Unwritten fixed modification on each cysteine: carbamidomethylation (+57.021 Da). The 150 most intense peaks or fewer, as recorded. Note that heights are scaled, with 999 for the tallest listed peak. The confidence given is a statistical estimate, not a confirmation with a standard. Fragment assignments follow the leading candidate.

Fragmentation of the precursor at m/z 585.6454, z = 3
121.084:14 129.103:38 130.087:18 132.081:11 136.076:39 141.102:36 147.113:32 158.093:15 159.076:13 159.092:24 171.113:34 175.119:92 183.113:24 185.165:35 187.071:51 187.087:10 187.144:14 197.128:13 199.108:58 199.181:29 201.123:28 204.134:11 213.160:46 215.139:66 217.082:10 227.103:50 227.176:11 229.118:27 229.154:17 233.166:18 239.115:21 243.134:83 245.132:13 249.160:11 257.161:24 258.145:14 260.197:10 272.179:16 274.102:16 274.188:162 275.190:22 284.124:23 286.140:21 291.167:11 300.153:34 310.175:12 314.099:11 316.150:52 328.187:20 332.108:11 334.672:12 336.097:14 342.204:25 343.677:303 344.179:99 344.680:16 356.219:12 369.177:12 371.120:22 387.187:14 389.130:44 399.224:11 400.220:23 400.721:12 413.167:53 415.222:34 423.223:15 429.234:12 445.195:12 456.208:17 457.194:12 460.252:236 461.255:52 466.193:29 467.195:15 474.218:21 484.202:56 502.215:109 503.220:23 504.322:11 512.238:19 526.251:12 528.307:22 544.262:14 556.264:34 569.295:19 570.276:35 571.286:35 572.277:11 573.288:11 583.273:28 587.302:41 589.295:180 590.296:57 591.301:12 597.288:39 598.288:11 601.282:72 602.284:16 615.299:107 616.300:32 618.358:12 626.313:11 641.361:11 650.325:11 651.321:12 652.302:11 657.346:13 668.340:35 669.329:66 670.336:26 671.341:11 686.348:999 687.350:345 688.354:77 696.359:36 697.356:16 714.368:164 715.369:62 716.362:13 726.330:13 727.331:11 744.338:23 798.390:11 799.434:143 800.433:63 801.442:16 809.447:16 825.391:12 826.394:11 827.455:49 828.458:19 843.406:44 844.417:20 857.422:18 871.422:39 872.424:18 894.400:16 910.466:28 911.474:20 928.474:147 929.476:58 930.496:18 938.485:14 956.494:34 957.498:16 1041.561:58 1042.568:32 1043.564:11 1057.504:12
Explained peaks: y1+ = 175.119 | y2+ = 274.188 | y4+ = 460.252 | y5+ = 589.295 | y6+ = 686.348 | y6++ = 343.677 | y7+ = 799.434 | y7++ = 400.220 | y8+ = 928.474 | y9+ = 1041.561 | b2+ = 171.113 | b3+ = 300.153 | b4+ = 387.187 | b5+ = 502.215 | b6+ = 615.299 | b7+ = 714.368 | b8+ = 827.455 | b9+ = 956.494 | y1-NH3+ = 158.093 | y2-NH3+ = 257.161 | y5-H2O+ = 571.286 | y6-H2O+ = 668.340 | y6-H2O++ = 334.672 | y8-H2O+ = 910.466 | y11-H2O++ = 618.358 | b4-H2O+ = 369.177 | b5-H2O+ = 484.202 | b6-H2O+ = 597.288 | b7-H2O+ = 696.359 | b8-H2O+ = 809.447 | b9-H2O+ = 938.485 | a5+ = 474.218 | a6+ = 587.302 | internal GE-CO = 159.076 | internal IV-CO = 185.165 | internal GE = 187.071 | internal PE-CO = 199.108 | internal DI-CO = 201.123 | internal IV = 213.160 | internal IE-CO = 215.139 | internal ES = 217.082 | internal PE = 227.103 | internal DI = 229.118 | internal IE = 243.134 | internal GES = 274.102 | internal PEG = 284.124 | internal GEV = 286.140 | internal ESD-H2O = 314.099 | internal SDI = 316.150 | internal DIV = 328.187 | internal ESD = 332.108 | internal VIE = 342.204 | internal IEL = 356.219 | internal GESD = 389.130 | internal PEGE = 413.167 | internal SDIV = 415.222 | internal ESDI = 445.195 | internal PEGEV = 512.238 | y2+ isotope = 275.190 | y6++ isotope = 344.179 | y6++ 2nd isotope = 344.680 | y7++ isotope = 400.721 | y4+ isotope = 461.255 | b5+ isotope = 503.220 | y5+ isotope = 590.296 | y5+ 2nd isotope = 591.301 | b6-H2O+ isotope = 598.288 | b6+ isotope = 616.300 | y6+ isotope = 687.350 | y6+ 2nd isotope = 688.354 | b7-H2O+ isotope = 697.356 | b7+ isotope = 715.369 | y7+ isotope = 800.433 | y7+ 2nd isotope = 801.442 | b8+ isotope = 828.458 | y8-H2O+ isotope = 911.474 | y8+ isotope = 929.476 | b9+ isotope = 957.498 | y9+ isotope = 1042.568 | y9+ 2nd isotope = 1043.564
Match: LGESDIVIELPEGEVR, probability 99%
Chemical formula: C76H127N19O28 | Backbone bonds with an ion: 13 of 15 | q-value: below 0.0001

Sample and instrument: Digestion was done with trypsin. For these spectra the fragmentation method was HCD.